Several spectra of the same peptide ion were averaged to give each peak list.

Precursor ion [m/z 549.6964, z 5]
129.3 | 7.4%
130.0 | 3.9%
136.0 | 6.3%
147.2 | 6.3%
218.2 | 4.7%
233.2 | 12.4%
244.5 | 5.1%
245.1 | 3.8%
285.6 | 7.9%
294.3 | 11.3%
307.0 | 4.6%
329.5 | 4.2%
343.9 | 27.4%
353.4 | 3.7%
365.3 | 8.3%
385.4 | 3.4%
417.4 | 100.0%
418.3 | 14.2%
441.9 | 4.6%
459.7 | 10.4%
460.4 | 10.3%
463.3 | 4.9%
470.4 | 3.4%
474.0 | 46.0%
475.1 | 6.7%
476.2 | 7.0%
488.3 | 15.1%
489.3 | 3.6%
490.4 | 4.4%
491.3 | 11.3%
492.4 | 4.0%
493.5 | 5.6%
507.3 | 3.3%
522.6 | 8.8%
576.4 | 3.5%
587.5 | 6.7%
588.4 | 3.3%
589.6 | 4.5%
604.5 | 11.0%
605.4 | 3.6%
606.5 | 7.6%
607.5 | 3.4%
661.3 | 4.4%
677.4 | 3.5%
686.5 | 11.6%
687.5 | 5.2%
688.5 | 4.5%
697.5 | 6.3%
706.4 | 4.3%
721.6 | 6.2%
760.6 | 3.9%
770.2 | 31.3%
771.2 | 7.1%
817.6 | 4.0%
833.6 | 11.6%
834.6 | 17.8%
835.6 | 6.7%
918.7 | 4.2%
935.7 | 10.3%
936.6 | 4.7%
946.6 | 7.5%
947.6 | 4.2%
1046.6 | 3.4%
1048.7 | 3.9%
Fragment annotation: 147.2 -> y1 +K; 218.2 -> y2 +A; 365.3 -> y3 +F; 493.5 -> y4 +Q; 606.5 -> y5 +L; 834.6 -> y7 +PM; 935.7 -> y8 +T; 1048.7 -> y9 +I; 721.6 -> y13^2+; 770.2 -> y14^2+ +P; 488.3 -> b4; 587.5 -> b5 +V; 294.3 -> b5^2+; 686.5 -> b6 +V; 343.9 -> b6^2+; 833.6 -> b7 +M[Oxidation]; 417.4 -> b7^2+; 946.6 -> b8 +I; 474.0 -> b8^2+; 522.6 -> b9^2+ +P; 817.6 -> y7-NH3; 470.4 -> b4-H2O; 460.4 -> a4; 489.3 -> b4 M+1; 607.5 -> y5 M+1; 687.5 -> b6 M+1; 835.6 -> y7 M+1; 936.6 -> y8 M+1; 947.6 -> b8 M+1
Rank 1: RPPHVVM[Oxidation]IPYPAQGHITPMLQFAK
Est. probability: 99%
Runners-up: none found
PTMs: oxidation on M7 | Elemental formula: C127H198N34O30S2 | Calculated mass: 2743.4455 Da | Bonds covered: 16 of 23

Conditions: Sample organism: Zea mays. Spectra were acquired by HCD fragmentation. Expect fragment mass errors of up to 0.5 m/z.